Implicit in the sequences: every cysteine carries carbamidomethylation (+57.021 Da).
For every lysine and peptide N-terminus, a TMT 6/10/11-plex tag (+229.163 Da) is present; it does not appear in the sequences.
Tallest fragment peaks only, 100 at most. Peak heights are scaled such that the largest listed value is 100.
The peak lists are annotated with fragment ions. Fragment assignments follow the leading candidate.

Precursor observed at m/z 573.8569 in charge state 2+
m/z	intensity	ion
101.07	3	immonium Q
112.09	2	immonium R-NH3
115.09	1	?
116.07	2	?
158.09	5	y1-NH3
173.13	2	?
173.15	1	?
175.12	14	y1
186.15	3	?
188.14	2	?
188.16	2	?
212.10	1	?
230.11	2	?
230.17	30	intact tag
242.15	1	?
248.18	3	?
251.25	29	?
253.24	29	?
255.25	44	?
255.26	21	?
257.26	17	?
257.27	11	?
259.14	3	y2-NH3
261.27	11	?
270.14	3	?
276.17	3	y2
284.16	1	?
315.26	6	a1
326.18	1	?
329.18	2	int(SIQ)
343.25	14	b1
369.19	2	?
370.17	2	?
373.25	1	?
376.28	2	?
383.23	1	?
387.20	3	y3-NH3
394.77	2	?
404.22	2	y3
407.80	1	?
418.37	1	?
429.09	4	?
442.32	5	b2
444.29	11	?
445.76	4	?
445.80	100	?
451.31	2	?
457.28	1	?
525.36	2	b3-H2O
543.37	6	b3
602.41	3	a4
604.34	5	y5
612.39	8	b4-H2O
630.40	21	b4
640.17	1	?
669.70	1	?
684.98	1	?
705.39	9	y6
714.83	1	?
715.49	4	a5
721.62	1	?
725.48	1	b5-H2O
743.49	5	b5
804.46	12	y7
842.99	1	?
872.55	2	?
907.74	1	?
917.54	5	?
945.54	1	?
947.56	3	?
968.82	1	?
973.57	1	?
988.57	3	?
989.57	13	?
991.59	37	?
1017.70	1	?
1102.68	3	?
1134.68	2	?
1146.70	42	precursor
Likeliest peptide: LVTSIQTR [0.99]
Modified residues: only the fixed ones; Chemical formula: C47[13C]4H92N13[15N]O15; Monoisotopic mass: 1145.6971 Da; Precursor mass error: +1.9 ppm; Intensity explained: 34%; Bonds covered: 7 of 7; Protein: (3R)-3-hydroxyacyl-CoA dehydrogenase (A0A3Q2DX94); Species: Cyprinodon variegatus; Precursor neutral mass: 1145.699 Da; Order taken from the database: none

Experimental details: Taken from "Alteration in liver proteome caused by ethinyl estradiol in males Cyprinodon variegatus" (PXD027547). The biological material was derived from Cyprinodon variegatus. Sample details: run type: fraction series; material: liver; sex: male; TMT mix: 5 ethinyl estradiol 100 ng/L pools and 5 solvent control (DMSO) pools; time: 7 days exposure. Digestion enzyme: trypsin. Measured on LTQ Orbitrap Elite.